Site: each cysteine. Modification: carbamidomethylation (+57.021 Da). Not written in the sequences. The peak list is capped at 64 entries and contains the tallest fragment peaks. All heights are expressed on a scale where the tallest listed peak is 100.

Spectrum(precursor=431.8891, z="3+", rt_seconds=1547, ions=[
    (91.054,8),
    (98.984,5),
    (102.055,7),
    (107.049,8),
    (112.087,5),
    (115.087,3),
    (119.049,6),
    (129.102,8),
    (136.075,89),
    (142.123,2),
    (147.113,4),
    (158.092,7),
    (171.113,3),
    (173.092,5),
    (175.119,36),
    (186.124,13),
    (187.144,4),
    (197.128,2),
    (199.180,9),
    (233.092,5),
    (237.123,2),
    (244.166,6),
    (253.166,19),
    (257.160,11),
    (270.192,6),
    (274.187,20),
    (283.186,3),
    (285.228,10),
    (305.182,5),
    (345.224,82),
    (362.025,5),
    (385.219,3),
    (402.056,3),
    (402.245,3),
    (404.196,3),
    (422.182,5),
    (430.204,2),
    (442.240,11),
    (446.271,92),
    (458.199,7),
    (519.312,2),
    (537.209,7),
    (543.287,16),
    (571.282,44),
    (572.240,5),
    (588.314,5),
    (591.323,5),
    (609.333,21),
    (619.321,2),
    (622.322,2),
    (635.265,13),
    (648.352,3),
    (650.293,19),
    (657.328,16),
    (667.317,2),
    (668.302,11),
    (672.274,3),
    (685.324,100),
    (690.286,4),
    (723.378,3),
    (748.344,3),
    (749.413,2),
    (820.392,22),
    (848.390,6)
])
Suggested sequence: IRDGENYTAVR - 0.99
Modifications: none; Chemical formula: C54H88N18O19; Taxon: Schistosoma mansoni; Order not shown by the fragments: I1-R2
Fragment assignments:
175.119  y1+
274.187  y2+
345.224  y3+
446.271  y4+
609.333  y5+
723.378  y6+
270.192  b2+
385.219  b3+
442.240  b4+
571.282  b5+
685.324  b6+
848.390  b7+
158.092  y1-NH3+
257.160  y2-NH3+
591.323  y5-H2O+
253.166  b2-NH3+
667.317  b6-H2O+
668.302  b6-NH3+
543.287  a5+
657.328  a6+
820.392  a7+
171.113  int. AV
173.092  int. TA
458.199  int. RDGE
102.055  Imm-E
112.087  Imm-R-NH3
136.075  Imm-Y

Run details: Sample species: Schistosoma mansoni. Recorded for this sample: material: esophageal fragment of adult worm; time: adult, 45 days after mouse infection. Enzyme used for proteolysis: trypsin. Source instrument: Q Exactive HF.